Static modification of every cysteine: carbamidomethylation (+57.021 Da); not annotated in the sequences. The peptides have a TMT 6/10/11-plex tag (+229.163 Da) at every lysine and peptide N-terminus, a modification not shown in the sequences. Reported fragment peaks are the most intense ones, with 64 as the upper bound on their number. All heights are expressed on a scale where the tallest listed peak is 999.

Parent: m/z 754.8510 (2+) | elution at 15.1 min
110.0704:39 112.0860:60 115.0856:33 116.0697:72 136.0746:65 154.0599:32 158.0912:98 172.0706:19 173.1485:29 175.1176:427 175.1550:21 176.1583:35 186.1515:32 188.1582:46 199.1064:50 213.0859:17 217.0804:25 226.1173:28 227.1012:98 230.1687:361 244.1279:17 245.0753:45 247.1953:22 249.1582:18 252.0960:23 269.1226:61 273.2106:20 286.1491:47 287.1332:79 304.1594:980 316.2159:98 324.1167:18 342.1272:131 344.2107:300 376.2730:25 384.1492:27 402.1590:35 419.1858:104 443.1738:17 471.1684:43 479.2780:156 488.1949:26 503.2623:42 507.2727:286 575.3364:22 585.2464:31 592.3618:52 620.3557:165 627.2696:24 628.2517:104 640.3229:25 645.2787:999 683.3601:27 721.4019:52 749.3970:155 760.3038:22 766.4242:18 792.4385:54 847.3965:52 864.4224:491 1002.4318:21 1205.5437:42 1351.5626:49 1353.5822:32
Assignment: NYLEDPEDER
Probability: 0.99
Modifications: only the fixed ones
Theoretical neutral mass: 1507.6994 Da
Mass error: -7.9 ppm
Explained intensity: 86%
Bonds covered: 8 of 9
Order taken from the database: P6-E7
Explained peaks: 175.12 = y1 +R, 304.16 = y2 +E, 419.19 = y3 +D, 645.28 = y5 +PE, 760.30 = y6 +D, 1002.43 = y8 +LE, 344.21 = b1 +N, 507.27 = b2 +Y, 620.36 = b3 +L, 749.40 = b4 +E, 864.42 = b5 +D, 1205.54 = b8 +PED, 158.09 = y1-NH3, 286.15 = y2-H2O, 287.13 = y2-NH3, 402.16 = y3-NH3, 627.27 = y5-H2O, 628.25 = y5-NH3, 847.40 = b5-NH3, 316.22 = a1, 479.28 = a2, 592.36 = a3, 721.40 = a4, 199.11 = int PE-CO, 213.09 = int DP, 217.08 = int ED-CO, 227.10 = int PE, 245.08 = int ED, 324.12 = int EDP-H2O, 342.13 = int EDP, 471.17 = int EDPE, 112.09 = R-NH3 immonium, 136.07 = Y immonium, 230.17 = intact tag

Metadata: Enzyme used for proteolysis: trypsin. Dissociation method: HCD.